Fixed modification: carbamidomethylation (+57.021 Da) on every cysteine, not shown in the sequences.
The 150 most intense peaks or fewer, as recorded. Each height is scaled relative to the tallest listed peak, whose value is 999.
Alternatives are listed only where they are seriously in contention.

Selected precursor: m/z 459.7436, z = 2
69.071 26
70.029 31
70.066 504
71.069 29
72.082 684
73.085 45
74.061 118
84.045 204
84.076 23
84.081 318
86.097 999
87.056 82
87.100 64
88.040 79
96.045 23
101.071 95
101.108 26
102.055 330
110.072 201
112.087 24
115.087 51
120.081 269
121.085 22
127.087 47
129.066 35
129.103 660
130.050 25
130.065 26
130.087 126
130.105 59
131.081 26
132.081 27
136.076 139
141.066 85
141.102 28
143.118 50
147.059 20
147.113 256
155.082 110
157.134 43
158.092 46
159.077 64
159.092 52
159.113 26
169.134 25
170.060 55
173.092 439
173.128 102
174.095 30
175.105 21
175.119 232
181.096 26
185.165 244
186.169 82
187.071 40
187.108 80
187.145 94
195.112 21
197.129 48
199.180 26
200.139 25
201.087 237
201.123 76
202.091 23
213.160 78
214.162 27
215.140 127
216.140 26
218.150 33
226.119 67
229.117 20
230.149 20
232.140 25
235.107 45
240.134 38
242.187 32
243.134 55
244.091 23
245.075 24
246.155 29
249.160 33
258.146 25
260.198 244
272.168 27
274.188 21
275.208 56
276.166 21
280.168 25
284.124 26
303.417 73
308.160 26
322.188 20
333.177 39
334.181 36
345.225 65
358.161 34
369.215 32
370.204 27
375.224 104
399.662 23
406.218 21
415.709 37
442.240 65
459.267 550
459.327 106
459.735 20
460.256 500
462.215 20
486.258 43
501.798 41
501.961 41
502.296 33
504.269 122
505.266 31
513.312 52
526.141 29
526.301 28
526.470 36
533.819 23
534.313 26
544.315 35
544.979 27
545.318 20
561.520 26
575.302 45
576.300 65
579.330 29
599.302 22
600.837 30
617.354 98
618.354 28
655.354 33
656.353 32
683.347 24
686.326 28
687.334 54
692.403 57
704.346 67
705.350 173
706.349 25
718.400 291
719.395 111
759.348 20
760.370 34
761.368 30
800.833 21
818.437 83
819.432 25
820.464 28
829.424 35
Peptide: AETLEDLK - 99%
Chemical formula: C39H67N9O16 | Mass error: +2.3 ppm | Share of listed intensity explained: 38% | Bonds covered: 6 of 7 | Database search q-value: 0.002 | Taxon: Homo sapiens | Residues the ladder does not order: A1-E2
Fragment assignments:
mz,ion
147.113,y1 +K
260.198,y2 +L
375.224,y3 +D
504.269,y4 +E
617.354,y5 +L
718.400,y6 +T
201.087,b2 +AE
129.103,y1-H2O
130.087,y1-NH3
242.187,y2-H2O
486.258,y4-H2O
829.424,y7-H2O
415.709,y7-NH3++
284.124,b3-H2O
173.092,a2
358.161,LED internal
74.061,Imm-T
84.045,Imm-E-H2O
84.081,Imm-K-NH3
86.097,Imm-L/I
88.040,Imm-D
101.108,Imm-K
102.055,Imm-E
87.100,Imm-L/I isotope
174.095,a2 isotope
202.091,b2 isotope
618.354,y5 isotope

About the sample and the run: In terms of species, the sample is from Homo sapiens. Recorded for this sample: material: cells; extract: anti-Flag immunoprecipitation. Digested with trypsin. MS/MS on Q Exactive HF, fragmentation by HCD.